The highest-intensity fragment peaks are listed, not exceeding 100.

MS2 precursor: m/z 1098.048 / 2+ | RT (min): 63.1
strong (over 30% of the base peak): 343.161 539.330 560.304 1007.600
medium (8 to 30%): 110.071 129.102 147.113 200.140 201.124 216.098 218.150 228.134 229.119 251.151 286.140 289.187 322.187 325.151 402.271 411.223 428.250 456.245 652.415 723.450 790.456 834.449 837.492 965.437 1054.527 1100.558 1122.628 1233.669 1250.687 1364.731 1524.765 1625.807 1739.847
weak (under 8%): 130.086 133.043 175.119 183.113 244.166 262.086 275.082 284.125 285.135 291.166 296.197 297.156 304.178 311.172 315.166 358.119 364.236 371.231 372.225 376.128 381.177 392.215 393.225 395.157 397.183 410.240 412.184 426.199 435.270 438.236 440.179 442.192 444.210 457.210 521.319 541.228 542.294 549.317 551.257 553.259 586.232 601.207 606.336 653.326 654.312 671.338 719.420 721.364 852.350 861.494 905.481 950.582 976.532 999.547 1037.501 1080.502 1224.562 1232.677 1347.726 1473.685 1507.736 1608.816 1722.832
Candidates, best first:
1. GGIDINTC[Carbamidomethyl]NQN[Deamidated]GLNALHLAAK 99%
Modified residues: carbamidomethylation on C8 and deamidation on N11 | Formula: C91H151N29O32S | Intensity explained: 68% | Species: Homo sapiens | Order taken from the database: G1-I3
Fragment annotation: b4 343.16; y5 539.33; y10 1007.60; y3 289.19; y11 1122.63; b3 228.13; y4 402.27; int ID 229.12; a5 428.25; y2 218.15; b5 456.25; y6 652.42; y2-NH3 201.12; y13 1364.73; y7 723.45; y15 1625.81; y8 837.49; H immonium 110.07; int LH 251.15; y14 1524.77; y1 147.11; y16 1739.85; y12-NH3 1233.67; int GID 286.14; a3 200.14; y1-H2O 129.10; int NT 216.10; int ALH 322.19; y12 1250.69; b4-H2O 325.15; int HLAA 393.23; int DINT 444.21; int NTC[Carbamidomethyl] 376.13; y14-NH3 1507.74; y16-NH3 1722.83; b6-NH3 553.26; y1-NH3 130.09; b7-H2O 653.33; int ALHL 435.27; int TC[Carbamidomethyl] 262.09; y9 950.58; a4 315.17; int C[Carbamidomethyl]N 275.08; b7 671.34; b5-H2O 438.24; C(cam) immonium 133.04; b7-NH3 654.31; int LHL 364.24; int NTC[Carbamidomethyl]-H2O 358.12

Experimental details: The sample analysed here came from Homo sapiens. Enzyme used for proteolysis: trypsin. Ions fragmented via HCD.